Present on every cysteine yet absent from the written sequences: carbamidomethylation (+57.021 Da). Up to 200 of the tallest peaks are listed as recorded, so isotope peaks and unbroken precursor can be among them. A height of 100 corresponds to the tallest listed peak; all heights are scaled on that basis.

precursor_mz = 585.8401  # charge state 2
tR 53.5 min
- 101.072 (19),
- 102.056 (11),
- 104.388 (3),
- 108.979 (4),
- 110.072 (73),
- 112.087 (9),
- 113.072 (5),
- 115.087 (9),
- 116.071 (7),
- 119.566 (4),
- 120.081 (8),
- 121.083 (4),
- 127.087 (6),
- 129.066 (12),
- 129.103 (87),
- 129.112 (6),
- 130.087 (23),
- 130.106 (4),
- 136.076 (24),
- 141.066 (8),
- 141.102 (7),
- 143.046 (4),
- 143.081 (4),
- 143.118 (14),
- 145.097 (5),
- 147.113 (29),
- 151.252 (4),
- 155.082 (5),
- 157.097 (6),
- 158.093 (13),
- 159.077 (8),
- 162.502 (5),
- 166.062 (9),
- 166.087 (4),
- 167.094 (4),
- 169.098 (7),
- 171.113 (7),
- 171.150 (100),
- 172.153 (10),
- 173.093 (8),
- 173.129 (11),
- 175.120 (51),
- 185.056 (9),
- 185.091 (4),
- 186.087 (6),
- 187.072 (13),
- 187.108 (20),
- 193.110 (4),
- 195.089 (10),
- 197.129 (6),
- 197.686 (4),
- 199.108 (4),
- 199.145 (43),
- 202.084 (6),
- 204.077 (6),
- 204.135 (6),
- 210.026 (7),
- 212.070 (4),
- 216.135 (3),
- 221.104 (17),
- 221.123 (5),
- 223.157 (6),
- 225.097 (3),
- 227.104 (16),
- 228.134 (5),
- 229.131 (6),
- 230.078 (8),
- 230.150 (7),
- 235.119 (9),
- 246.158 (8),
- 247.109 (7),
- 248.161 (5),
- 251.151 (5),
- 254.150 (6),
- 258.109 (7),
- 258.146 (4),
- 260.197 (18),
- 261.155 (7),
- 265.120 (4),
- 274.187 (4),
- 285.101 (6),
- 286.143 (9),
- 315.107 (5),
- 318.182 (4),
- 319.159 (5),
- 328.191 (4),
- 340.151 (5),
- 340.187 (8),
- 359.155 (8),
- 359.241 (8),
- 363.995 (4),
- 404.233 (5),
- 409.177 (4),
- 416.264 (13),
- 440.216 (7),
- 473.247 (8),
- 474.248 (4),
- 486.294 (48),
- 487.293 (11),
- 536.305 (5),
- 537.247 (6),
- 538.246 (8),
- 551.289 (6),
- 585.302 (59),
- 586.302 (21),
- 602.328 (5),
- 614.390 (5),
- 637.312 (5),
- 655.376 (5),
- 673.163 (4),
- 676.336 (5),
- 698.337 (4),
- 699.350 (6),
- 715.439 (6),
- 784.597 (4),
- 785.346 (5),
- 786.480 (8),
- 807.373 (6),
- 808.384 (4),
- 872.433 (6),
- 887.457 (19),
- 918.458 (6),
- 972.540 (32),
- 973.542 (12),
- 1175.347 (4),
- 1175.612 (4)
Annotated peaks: immonium E at 102.056; y1-H2O at 129.103; y1-NH3 at 130.087; y1-H2O iso1 at 130.106; y1 at 147.113; a2 at 171.150; a2 iso1 at 172.153; b2 at 199.145; int. ADA at 258.109; y2 at 260.197; int. VAD at 286.143; int. PEI at 340.187; int. ADAT at 359.155; y4 at 486.294; y4 iso1 at 487.293; y10++ at 536.305; y5 at 614.390; y6 at 715.439; y7 at 786.480; y9 at 972.540; y9 iso1 at 973.542
Leading candidate: VVADATKPEIK
How sure: very high
Could also be: none in contention
Theoretical neutral mass: 1169.6656 Da; Mass error: +0.0 ppm; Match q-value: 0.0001; From protein: Large ribosomal subunit protein uL23 (rplW, Q7WRC3); Protein's organism: Bordetella bronchiseptica

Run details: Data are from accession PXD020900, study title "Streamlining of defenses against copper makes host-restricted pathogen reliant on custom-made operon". Source organism: Bordetella bronchiseptica. Experimental condition: material: cells; medium: Stainer-Scholte medium. The protein sample was treated with trypsin for digestion. MS/MS acquired on Q Exactive.